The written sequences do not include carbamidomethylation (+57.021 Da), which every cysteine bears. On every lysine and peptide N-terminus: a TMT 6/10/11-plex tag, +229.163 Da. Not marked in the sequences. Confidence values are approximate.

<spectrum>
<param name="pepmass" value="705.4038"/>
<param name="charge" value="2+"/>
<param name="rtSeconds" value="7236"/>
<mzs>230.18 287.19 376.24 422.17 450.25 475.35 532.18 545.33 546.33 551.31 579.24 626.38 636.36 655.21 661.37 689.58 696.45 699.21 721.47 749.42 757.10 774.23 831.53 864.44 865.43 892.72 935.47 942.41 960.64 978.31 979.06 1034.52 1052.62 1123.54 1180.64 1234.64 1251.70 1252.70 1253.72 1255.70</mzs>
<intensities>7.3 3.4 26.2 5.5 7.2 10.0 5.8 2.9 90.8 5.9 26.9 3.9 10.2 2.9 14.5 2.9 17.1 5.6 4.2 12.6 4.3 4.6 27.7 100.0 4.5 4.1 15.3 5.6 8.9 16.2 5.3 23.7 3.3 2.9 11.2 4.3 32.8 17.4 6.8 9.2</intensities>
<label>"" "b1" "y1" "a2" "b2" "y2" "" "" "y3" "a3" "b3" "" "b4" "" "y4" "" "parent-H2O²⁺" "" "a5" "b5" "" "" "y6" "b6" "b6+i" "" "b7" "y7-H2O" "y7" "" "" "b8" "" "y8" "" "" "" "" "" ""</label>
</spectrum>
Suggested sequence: GYEGIDAVK [99%]
Modifications: only the fixed ones; Error: -2.6 ppm; Intensity explained: 74%; Bonds covered: 8 of 8; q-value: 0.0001; Source protein: Eukaryotic translation initiation factor 2 subunit 1 (Eif2s1, P68101); Position in protein: 201-209; Observed mass: 1408.793 Da; Termini: one end was not made by the enzyme; Order not fixed by the main ion series: none

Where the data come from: Biological source: Rattus norvegicus. The sample: strain: Han Wistar (RjHan:WI); time: 12 weeks on diet; diet: CDAA and CSAA animals mixed in one TMT plex. The digestion used trypsin. The measurements used Orbitrap Fusion Lumos as the mass spectrometer and CID for fragmentation. Low-resolution MS/MS; allow 0.5 m/z on fragment masses.